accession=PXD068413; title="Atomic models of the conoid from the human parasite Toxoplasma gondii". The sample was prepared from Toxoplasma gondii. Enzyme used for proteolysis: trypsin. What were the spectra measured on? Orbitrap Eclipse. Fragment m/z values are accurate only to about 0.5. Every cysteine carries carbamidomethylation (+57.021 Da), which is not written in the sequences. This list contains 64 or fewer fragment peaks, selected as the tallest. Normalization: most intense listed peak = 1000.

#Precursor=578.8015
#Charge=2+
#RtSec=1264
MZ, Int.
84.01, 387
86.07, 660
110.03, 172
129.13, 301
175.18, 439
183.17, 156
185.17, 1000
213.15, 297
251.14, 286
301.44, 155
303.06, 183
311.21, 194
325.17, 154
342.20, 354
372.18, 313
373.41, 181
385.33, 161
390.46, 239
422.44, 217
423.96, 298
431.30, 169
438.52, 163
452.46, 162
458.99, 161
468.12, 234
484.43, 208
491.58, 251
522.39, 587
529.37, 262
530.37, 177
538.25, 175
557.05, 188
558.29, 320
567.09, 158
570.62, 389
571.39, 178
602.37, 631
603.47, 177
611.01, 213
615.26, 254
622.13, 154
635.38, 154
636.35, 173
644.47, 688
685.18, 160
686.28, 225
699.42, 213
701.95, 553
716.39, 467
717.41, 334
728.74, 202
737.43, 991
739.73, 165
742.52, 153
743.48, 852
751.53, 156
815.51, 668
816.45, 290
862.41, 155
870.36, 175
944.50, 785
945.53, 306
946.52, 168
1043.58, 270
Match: IVEVNPDTNR
Chance of being right: 0.99
Elemental formula: C48H81N15O18
Mass error: +0.0 ppm
Bonds covered: 6 of 9
Source protein: Oxidoreductase, 2OG-Fe(II) oxygenase family protein (TGME49_290920, S8G8I7)
Taxon: Toxoplasma gondii
Order not shown by the fragments: P6-N9
Peaks accounted for: y1 (175.18), a2 (185.17), b2 (213.15), b3 (342.20), y9++ (522.39), b5-NH3 (538.25), y5 (602.37), y5 isotope (603.47), b6-NH3 (635.38), y6 (716.39), y7 (815.51), y7 isotope (816.45), y8 (944.50), y8 isotope (945.53), y9 (1043.58)